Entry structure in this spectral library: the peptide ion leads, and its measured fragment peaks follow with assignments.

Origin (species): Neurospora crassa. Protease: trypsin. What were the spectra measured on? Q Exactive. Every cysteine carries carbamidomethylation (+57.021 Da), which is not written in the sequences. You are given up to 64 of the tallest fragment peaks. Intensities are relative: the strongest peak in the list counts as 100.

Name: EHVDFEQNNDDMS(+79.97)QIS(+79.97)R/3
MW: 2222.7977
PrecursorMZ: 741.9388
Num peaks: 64
101.071 33 imm Q
102.056 32 a1
104.053 22 imm M
110.072 45 imm H
120.081 52 imm F
129.066 18
129.103 77
136.064 16
136.076 17
152.057 28
167.082 19
175.119 93 y1
195.076 18
196.061 28
213.087 22
221.104 35
235.107 19
244.142 48 y2-98
249.099 100 b2-18
258.109 15 internal EQ
259.075 83
267.109 98 b2
272.171 26
277.086 52
290.148 15
311.183 34
342.118 22 y2
344.163 26
348.167 27 b3-18
357.225 66 y3-98
366.179 62 b3
372.159 62
390.169 33
412.257 46
463.193 74 b4-18
481.204 31 b4
485.290 21 y4-98
513.280 17
554.306 59
582.270 22
600.276 19 a5
610.257 28 b5-18
613.293 22
628.274 42 b5
652.279 23 y5-98
685.346 75
692.347 29
692.850 34
693.911 18
710.347 81
711.351 81
739.296 17
757.318 37 b6
779.373 15
783.331 17 y6-98
800.376 54
836.391 22
862.403 27
863.414 40
880.424 21
898.341 16 y7-98
915.399 31
1029.452 16
1076.625 19
Confidence: high, 99%

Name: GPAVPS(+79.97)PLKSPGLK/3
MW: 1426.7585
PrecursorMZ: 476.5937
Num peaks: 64
101.072 11
104.054 11
110.072 47
112.087 21
115.087 20
116.071 8
120.081 81
127.087 65 a2
129.103 100 y1-18
130.087 41 y1-17
133.086 20
136.063 9
136.076 89
139.087 8
141.102 19
143.118 19
147.113 56 y1
153.103 8
155.082 47 b2
155.118 9
157.109 9
158.093 13
167.081 25
169.098 18
169.134 9
171.113 11
173.129 8
175.119 86
179.093 10
183.150 11
184.074 20
186.125 20
195.076 15
201.124 8
204.135 16
207.089 8
207.114 40
226.119 31 b3
235.107 17
244.167 9
255.146 9
265.060 9
266.150 9
280.165 16
288.204 8
297.194 9
335.179 9
359.173 11
389.703 10
392.690 24
414.272 18 y4
425.265 32
427.254 11
468.781 55
497.323 10
501.309 14 y5
503.308 10 y10-98^2
520.293 8
629.398 8 y6
716.345 9
756.387 9
757.381 8
784.375 44
936.555 17
Confidence: high, 98%

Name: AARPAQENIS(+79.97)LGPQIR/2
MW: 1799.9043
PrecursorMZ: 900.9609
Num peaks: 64
101.071 2 imm Q
112.087 3 imm R-17
115.087 6 a2
116.071 1
120.081 2
129.103 4
136.062 1
141.102 2 internal PA-28
143.082 2 b2
147.113 1
155.082 2 internal GP
157.109 1 y1-18
158.092 2 y1-17
169.098 2 internal PA
169.133 2
171.113 1 internal LG
175.119 12 y1
181.098 1
183.149 1
186.124 1
197.129 1
199.108 1
211.119 1
226.119 4 internal PQ
271.183 2
272.173 1
282.156 2 b3-17
283.140 1 internal GPQ
288.203 2 y2
296.124 2
297.156 2 internal PAQ
299.183 13 b3
341.219 2
426.201 1 internal PAQE
496.290 2 y4-17
513.316 3 y4
535.291 1
553.310 5 y5-17
570.338 5 y5
578.317 1
683.421 5 y6
694.373 2
702.884 3 y13-98^2
724.377 3 b7
752.447 2 y7-98
772.424 2
830.454 2
838.428 3 b8
842.969 5
843.464 7
851.973 100 p-98^2
860.978 13
865.534 2 y8-98
923.506 2 a9
951.504 1 b9
979.568 3 y9-98
1020.519 3 b10-98
1105.620 2
1108.607 2 y10-98
1133.604 3 b11-98
1190.631 4 b12-98
1404.758 7 y13-98
1406.745 2
1501.839 1
Confidence: high, 99%